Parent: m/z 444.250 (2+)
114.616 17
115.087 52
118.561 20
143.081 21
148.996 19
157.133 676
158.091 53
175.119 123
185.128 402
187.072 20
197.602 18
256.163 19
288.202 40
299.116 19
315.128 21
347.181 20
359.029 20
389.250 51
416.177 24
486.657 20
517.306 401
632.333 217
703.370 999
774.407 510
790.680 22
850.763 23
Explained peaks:
mz,ion
175.119,y1 +R
288.202,y2 +L
389.250,y3 +T
517.306,y4 +Q
632.333,y5 +D
703.370,y6 +A
774.407,y7 +A
185.128,b2 +LA
256.163,b3 +A
158.091,y1-17
157.133,a2
115.087,int(AA-28)
143.081,int(AA)
187.072,int(AD)
315.128,int(ADQ)
416.177,int(ADQT)
Candidates, best first:
- LAADQTLR: 99%
Elemental formula: C37H66N12O13
Backbone bonds with an ion: 7 of 7
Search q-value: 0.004
Measured neutral mass: 886.485 Da

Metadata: The digestion used trypsin. Instrument = Q Exactive. Fragments with a clear isotope pattern were recalculated as singly charged ions.